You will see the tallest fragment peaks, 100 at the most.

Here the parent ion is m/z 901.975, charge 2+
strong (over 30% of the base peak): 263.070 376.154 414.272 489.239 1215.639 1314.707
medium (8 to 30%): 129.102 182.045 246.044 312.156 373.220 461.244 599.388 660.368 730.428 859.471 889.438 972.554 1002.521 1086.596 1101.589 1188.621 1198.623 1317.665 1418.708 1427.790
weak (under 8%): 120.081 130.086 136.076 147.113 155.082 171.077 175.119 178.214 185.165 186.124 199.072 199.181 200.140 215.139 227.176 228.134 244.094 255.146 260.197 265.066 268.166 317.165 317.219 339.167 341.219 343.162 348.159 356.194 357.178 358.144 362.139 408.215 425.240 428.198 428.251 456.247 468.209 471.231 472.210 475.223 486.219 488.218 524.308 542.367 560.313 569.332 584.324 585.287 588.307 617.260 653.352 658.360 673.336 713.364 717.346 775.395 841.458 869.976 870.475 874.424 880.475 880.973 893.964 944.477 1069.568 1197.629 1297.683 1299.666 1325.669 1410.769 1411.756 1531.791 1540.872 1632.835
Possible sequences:
1. DM(+15.99)LLVENIEMGKPGLK | 0.99
Modifications: oxidation on M2 | Share of listed intensity explained: 75% | Bonds covered: 14 of 15 | Observed mass: 1801.935 Da | Order not shown by the fragments: D1-M2
Labelled peaks: 129.102 = y1-H2O+, 130.086 = y1-NH3+, 147.113 = y1+, 155.082 = internal PG, 186.124 = internal GK, 199.072 = b2-CH4SO+, 199.181 = internal LL-CO, 200.140 = internal NI-CO, 227.176 = internal LL, 228.134 = internal NI, 244.094 = internal EN, 260.197 = y2+, 263.070 = b2+, 268.166 = internal PGL, 312.156 = b3-CH4SO+, 317.165 = internal MGK, 317.219 = y3+, 339.167 = internal ENI-H2O, 343.162 = internal VEN, 348.159 = a3+, 357.178 = internal ENI, 358.144 = b3-H2O+, 376.154 = b3+, 414.272 = y4+, 425.240 = b4-CH4SO+, 456.247 = internal LVEN, 461.244 = a4+, 471.231 = b4-H2O+, 486.219 = internal ENIE, 488.218 = internal NIEM, 489.239 = b4+, 524.308 = b5-CH4SO+, 542.367 = y5+, 560.313 = a5+, 588.307 = b5+, 599.388 = y6+, 653.352 = b6-CH4SO+, 717.346 = b6+, 730.428 = y7+, 841.458 = y8-H2O+, 859.471 = y8+, 869.976 = precursor-CH4SO++, 870.475 = precursor-CH4SO++ M+1, 880.475 = b8-CH4SO+, 944.477 = b8+, 972.554 = y9+, 1069.568 = y10-NH3+, 1086.596 = y10+, 1197.629 = y11-H2O+, 1198.623 = y11-NH3+, 1215.639 = y11+, 1297.683 = y12-NH3+, 1314.707 = y12+, 1325.669 = b12-CH4SO+, 1410.769 = y13-NH3+, 1411.756 = y13-NH3+ M+1, 1427.790 = y13+, 1540.872 = y14+

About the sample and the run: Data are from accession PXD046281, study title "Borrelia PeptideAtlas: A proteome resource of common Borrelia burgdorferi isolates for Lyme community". The sample originates from Borreliella burgdorferi. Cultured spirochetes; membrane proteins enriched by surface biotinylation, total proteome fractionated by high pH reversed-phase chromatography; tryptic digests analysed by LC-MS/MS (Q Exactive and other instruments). Sample conditions: run type: fraction series; strain: B31-5A4; extract: total proteome, high pH reversed-phase fractionation; fraction: fraction 2.